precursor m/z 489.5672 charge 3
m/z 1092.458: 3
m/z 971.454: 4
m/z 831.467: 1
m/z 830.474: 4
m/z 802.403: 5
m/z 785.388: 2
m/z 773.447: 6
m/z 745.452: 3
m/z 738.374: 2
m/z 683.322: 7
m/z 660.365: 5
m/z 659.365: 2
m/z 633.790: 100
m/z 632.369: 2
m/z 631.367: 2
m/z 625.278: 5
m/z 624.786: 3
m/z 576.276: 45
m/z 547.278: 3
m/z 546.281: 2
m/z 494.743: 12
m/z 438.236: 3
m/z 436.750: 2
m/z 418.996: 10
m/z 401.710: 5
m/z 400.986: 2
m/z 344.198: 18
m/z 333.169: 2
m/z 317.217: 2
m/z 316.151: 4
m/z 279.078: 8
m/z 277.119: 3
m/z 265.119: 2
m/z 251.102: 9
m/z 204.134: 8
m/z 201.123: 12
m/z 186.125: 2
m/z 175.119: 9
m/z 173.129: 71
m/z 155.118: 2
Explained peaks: y1 +R at 175.119; y6++ at 344.198; y7++ +D at 401.710; y9++ +GE at 494.743; y10++ +Y at 576.276; y11++ +D at 633.790; y12++ +V at 683.322; b2 +TV at 201.123; b3 +D at 316.151; y7-NH3 at 785.388; y9-NH3 at 971.454; y11-H2O++ at 624.786; y11-NH3++ at 625.278; a2 at 173.129
Matches:
- TVDYGEDGREAVR | 99%
Modified residues: none; Mass error: +0.0 ppm; Share of listed intensity explained: 76%; Bonds covered: 7 of 12; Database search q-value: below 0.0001; Source protein: 1,4-dihydroxy-6-naphtoate synthase (mqnD, O66654); Protein positions: 241-253; Taxon: Aquifex aeolicus; Measured neutral mass: 1465.680 Da; Order not shown by the fragments: G5-E6, G8-V12

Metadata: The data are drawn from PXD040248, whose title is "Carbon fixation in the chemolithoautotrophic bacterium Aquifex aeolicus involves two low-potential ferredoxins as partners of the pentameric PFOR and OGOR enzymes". Species: Aquifex aeolicus. Sample details: strain: VF5; material: cells; medium: SME mineral medium with H2/CO2 and thiosulfate; time: late exponential phase; extract: soluble fraction. Peptides were generated by digestion with trypsin. Acquisition: HCD on Q Exactive.